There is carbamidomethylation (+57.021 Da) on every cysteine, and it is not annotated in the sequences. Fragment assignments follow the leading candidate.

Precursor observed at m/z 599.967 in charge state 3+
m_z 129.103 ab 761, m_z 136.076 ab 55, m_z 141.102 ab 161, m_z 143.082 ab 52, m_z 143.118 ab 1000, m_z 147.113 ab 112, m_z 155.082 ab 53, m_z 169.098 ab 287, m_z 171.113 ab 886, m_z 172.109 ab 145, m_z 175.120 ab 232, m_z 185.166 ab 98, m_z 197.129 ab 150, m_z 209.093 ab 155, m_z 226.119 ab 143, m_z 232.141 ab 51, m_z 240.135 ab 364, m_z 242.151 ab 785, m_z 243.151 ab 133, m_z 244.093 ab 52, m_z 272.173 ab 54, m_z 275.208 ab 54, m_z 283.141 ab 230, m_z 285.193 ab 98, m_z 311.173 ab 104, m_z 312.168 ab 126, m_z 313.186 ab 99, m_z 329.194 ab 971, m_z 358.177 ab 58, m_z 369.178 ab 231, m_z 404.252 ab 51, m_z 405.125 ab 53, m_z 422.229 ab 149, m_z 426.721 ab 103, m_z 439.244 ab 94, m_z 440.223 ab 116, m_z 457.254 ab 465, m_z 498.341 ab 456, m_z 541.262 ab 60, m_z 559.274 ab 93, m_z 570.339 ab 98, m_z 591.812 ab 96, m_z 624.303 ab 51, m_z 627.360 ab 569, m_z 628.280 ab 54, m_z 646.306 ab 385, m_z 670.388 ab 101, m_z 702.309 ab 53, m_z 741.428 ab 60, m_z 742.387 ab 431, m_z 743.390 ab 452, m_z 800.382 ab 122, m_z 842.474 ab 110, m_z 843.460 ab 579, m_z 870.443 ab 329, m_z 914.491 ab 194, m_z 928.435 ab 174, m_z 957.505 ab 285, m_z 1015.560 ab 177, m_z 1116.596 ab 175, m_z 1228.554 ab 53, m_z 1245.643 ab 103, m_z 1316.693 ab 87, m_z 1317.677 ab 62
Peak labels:
* 175.120 = y1
* 232.141 = y2
* 283.141 = int(PGQ)
* 312.168 = y3-NH3
* 329.194 = y3
* 405.125 = int(SDDS)
* 426.721 = y8-H2O++
* 439.244 = y4-H2O
* 440.223 = y4-NH3
* 457.254 = y4
* 541.262 = b5-H2O
* 559.274 = b5
* 570.339 = y5
* 627.360 = y6
* 646.306 = b6
* 742.387 = y7
* 800.382 = b8
* 870.443 = y8
* 928.435 = b9
* 1228.554 = b12
Possible peptides:
#1 KISDDSPGQQDGIQPGR, probability 99%
Mods: none
Theoretical neutral mass: 1796.8653 Da
Explained intensity: 34%
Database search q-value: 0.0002
Protein match: Fructose-1,6-bisphosphatase isozyme 2 (NEMVEDRAFT_v1g172491, A7SNH7)
Measured neutral mass: 1796.879 Da
Order not shown by the fragments: K1-D5, P7-G8

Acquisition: The biological material was derived from Nematostella vectensis. The protein sample was treated with trypsin for digestion. Mass spectrometer Q Exactive, fragmentation HCD.